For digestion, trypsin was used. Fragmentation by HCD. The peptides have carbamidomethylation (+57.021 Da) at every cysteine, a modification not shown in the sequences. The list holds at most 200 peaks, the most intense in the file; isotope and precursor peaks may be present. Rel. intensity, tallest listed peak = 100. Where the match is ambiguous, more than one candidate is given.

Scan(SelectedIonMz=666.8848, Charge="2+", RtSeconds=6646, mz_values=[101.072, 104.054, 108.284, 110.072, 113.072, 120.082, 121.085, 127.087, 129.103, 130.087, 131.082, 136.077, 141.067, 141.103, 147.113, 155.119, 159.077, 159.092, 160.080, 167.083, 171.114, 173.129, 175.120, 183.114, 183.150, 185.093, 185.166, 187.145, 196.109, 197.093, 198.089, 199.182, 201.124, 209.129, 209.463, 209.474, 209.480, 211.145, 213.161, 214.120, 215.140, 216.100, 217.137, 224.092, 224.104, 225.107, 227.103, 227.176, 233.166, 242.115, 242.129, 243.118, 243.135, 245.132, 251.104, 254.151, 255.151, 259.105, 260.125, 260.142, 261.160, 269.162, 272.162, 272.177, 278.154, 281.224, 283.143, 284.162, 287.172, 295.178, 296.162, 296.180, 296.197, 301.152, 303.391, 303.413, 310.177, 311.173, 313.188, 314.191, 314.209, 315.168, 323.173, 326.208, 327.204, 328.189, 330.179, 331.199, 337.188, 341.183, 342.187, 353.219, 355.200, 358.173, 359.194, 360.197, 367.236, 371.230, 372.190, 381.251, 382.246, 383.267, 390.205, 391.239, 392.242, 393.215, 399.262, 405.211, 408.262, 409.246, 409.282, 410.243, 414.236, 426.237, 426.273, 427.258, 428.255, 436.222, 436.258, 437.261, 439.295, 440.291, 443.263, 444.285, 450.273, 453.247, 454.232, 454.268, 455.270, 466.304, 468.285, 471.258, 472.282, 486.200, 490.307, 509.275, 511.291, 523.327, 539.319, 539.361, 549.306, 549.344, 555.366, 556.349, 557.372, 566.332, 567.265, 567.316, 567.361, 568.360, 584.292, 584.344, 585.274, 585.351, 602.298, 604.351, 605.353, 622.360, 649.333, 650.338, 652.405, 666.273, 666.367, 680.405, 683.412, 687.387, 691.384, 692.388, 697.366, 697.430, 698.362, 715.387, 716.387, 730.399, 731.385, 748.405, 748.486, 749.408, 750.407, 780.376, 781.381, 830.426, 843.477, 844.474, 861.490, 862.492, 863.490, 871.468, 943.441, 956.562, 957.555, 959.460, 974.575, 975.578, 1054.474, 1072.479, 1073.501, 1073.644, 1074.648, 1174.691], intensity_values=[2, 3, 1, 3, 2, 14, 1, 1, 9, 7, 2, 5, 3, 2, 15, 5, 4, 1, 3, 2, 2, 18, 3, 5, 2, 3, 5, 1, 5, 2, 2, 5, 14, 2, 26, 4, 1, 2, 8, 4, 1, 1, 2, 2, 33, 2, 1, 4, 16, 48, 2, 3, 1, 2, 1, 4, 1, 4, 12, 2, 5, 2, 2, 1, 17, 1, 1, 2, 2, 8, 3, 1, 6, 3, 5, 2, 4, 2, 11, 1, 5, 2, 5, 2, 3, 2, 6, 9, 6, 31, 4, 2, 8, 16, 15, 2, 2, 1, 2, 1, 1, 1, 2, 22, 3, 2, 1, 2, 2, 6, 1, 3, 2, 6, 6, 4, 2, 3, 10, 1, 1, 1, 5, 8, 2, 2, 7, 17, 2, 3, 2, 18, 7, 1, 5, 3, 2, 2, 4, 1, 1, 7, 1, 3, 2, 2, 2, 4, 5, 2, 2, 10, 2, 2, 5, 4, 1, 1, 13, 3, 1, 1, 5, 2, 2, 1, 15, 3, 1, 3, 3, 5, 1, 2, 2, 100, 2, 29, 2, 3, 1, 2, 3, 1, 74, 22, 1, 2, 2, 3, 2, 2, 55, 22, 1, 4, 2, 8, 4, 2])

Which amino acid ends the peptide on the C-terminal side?
Lysine (K)

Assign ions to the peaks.
ion	m/z
y1 +K	147.113
y2 +M	278.154
y3 +L	391.239
y4 +V	490.307
y5 +N	604.351
y6 +S	691.384
y7 +G	748.405
y8 +L	861.490
y9 +L	974.575
y10 +V	1073.644
y11 +T	1174.691
b2 +GT	159.077
b3 +T	260.125
b4 +V	359.194
b5 +L	472.282
y1-H2O	129.103
y1-NH3	130.087
y2-H2O	260.142
y6-H2O 2+	337.188
y7-H2O	730.399
y7-NH3	731.385
y8-H2O	843.477
y9-H2O	956.562
b2-H2O	141.067
b3-H2O	242.115
b4-H2O	341.183
b5-H2O	454.268
a2	131.082
a4	331.199
a5	444.285
internal LG	171.114
internal TV-CO	173.129
internal TV-H2O	183.114
internal VL-CO	185.166
internal LL-CO	199.182
internal TV	201.124
internal VL	213.161
internal NV	214.120
internal LM-CO	217.137
internal LL	227.176
internal LM	245.132
internal GSN	259.105
internal SNV-H2O	283.143
internal TVL-H2O	296.197
internal SNV	301.152
internal TVL	314.209
internal NVL	327.204
internal GSNV	358.173
internal LLGS	371.230
internal LGSN	372.190
internal VLLG	383.267
internal SNVL	414.236
immonium M	104.054
b3-H2O iso1	243.118
b4-H2O iso1	342.187
b4 iso1	360.197
y3 iso1	392.242
b5-H2O iso1	455.270
y5 iso1	605.353
y6 iso1	692.388
y7 iso1	749.408
y7 iso2	750.407
y8-H2O iso1	844.474
y8 iso1	862.492
y8 iso2	863.490
y9 iso1	975.578
y10 iso1	1074.648

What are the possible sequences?
#1 GTTVLLGSNVLMK: 99%

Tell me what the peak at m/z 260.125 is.
m/z 260.125 is due to b3, that is, the first 3 residues (GTT), charge 1+.